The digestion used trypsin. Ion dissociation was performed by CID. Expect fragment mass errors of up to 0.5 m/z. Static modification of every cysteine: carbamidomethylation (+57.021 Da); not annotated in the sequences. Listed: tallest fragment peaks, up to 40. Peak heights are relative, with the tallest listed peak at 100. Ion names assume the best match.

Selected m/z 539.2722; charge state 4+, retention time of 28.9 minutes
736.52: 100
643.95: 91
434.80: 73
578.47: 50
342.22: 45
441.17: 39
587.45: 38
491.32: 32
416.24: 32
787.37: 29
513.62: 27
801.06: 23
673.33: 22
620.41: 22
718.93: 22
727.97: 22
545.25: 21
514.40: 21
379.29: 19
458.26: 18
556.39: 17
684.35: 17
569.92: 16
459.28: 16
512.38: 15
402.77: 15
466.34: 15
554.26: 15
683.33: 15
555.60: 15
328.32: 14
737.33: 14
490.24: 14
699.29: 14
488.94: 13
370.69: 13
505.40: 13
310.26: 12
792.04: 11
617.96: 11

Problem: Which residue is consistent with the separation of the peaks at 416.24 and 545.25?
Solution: Delta = 129.01; match: glutamate (E) (residue mass 129.04).

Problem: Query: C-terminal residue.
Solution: R = arginine.

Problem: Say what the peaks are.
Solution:
416.24 y3
545.25 y4
673.33 y5
787.37 y6
458.26 y7^2+
587.45 y9^2+
643.95 y10^2+
736.52 y12^2+
801.06 y13^2+
441.17 b3
554.26 b4
683.33 b5
342.22 b5^2+
370.69 b6^2+
434.80 b7^2+
491.32 b8^2+
620.41 b10^2+
684.35 b11^2+
617.96 y15^3+ or b15^3+

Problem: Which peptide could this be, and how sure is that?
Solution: M(+15.99)RHLEGQLEEKNQELQR (firm)

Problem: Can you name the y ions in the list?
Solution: y3, y4, y5, y6, y7, y9, y10, y12 and y13.

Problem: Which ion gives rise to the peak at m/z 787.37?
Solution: m/z 787.37 is assigned as y6, that is, the last 6 residues (NQELQR), charge 1+.

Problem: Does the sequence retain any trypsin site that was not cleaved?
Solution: Missed cleavages: 2; C-terminal to R2 and K11.

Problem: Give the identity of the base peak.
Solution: The peak at m/z 736.52 is the ion y12^2+, which here means the last 12 residues (GQLEEKNQELQR), charge 2+.